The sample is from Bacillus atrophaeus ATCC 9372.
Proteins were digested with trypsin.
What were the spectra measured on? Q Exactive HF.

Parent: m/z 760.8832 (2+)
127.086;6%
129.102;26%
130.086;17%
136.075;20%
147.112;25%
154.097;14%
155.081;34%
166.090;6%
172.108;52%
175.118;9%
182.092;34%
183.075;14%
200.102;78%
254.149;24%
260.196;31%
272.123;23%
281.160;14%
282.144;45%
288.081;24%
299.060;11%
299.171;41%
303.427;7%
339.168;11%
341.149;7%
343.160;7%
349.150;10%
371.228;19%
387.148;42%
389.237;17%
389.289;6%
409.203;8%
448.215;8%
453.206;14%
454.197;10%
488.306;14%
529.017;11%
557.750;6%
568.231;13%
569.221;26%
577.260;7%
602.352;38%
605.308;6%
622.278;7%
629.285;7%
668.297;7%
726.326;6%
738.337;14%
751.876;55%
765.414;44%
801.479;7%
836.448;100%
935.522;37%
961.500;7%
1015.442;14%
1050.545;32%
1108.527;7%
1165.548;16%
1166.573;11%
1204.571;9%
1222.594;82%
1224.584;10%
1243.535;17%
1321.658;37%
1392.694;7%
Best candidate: QAVGDDVAYNVELK
Assignment confidence: confident, 99%
Monoisotopic mass: 1519.7518 Da; Matched intensity: 81%; Bonds covered: 12 of 13; Observed mass: 1519.752 Da; Residues whose order the peaks leave open: G4-D5
Annotated peaks: 129.102 [y1-H2O+]; 130.086 [y1-NH3+]; 136.075 [imm(Y)]; 147.112 [y1+]; 172.108 [a2+]; 182.092 [b2-H2O+]; 183.075 [b2-NH3+]; 200.102 [b2+]; 260.196 [y2+]; 272.123 [int. VGD]; 281.160 [b3-H2O+]; 282.144 [b3-NH3+]; 288.081 [int. GDD]; 299.171 [b3+]; 339.168 [b4-NH3+]; 343.160 [int. NVE]; 349.150 [int. AYN]; 371.228 [y3-H2O+]; 387.148 [int. VGDD]; 389.237 [y3+]; 448.215 [int. VAYN]; 453.206 [b5-H2O+]; 454.197 [b5-NH3+]; 488.306 [y4+]; 568.231 [b6-H2O+]; 569.221 [b6-NH3+]; 602.352 [y5+]; 738.337 [b8-H2O+]; 751.876 [p-H2O++]; 765.414 [y6+]; 836.448 [y7+]; 935.522 [y8+]; 1015.442 [b10-H2O+]; 1050.545 [y9+]; 1204.571 [y11-H2O+]; 1222.594 [y11+]; 1321.658 [y12+]; 1392.694 [y13+]